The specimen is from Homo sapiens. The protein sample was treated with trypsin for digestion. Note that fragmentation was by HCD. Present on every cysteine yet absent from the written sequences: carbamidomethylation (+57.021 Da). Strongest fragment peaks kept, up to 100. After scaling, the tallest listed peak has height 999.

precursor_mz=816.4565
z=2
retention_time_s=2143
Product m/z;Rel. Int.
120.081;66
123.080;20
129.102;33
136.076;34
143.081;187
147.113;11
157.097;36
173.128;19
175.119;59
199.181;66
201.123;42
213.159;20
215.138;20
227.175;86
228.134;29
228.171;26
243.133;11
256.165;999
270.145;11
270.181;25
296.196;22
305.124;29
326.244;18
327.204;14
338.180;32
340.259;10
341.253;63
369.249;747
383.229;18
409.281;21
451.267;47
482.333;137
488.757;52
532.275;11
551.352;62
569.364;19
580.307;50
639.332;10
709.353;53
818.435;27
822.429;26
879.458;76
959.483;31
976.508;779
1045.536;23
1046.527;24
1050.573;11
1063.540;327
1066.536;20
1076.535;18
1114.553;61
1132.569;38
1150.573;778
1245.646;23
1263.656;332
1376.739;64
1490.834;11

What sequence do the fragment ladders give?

The precursor has m/z 816.4565 and charge 2+, which gives a neutral mass of 1630.898 Da.

y ladder, starting at 19.018 for water plus a proton, read from the C-terminus:
y1 175.119: +156.101 = R
y2 338.180: +163.061 = Y
y3 451.267: +113.087 = L/I
y4 580.307: +129.040 = E
y5 709.353: +129.046 = E
y6 822.429: +113.076 = L/I
y7 879.458: +57.029 = G
y8 976.508: +97.050 = P
y9 1063.540: +87.032 = S
y10 1150.573: +87.033 = S
y11 1263.656: +113.083 = L/I
y12 1376.739: +113.083 = L/I
Subtract the last y ion from the whole peptide (MH+): 255.17 = perhaps R + V (order unknown)

The b series goes from the N-terminus, and its starting value is a proton (1.007):
b? 143.081: +142.074 = maybe A + A
b? 256.165: +113.084 = L/I
b? 369.249: +113.084 = L/I
b? 482.333: +113.084 = L/I
b? 569.364: +87.031 = S

That gives <gap 142.074>LLLSSPGLEELYR; these steps do not settle the rest. L stands for leucine or isoleucine, which have the same mass.

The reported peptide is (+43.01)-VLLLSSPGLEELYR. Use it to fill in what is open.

The gap of 142.074 is (+43.01)-V, calculated 142.074.
Whole peptide: calculated 1630.893 Da, measured 1630.898.

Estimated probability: 99%
Fragment ions: 136.076 = imm(Y), 143.081 = b1, 173.128 = int LS-CO, 175.119 = y1, 199.181 = int LL-CO, 201.123 = int LS, 215.138 = int LE-CO, 227.175 = int LL, 228.171 = a2, 243.133 = int LE, 256.165 = b2, 338.180 = y2, 340.259 = int LLL, 341.253 = a3, 369.249 = b3, 451.267 = y3, 482.333 = b4, 488.757 = y8 2+, 532.275 = y9 2+, 551.352 = b5-H2O, 569.364 = b5, 580.307 = y4, 639.332 = int PGLEEL, 709.353 = y5, 822.429 = y6, 879.458 = y7, 959.483 = y8-NH3, 976.508 = y8, 1045.536 = y9-H2O, 1063.540 = y9, 1132.569 = y10-H2O, 1150.573 = y10, 1245.646 = y11-H2O, 1263.656 = y11, 1376.739 = y12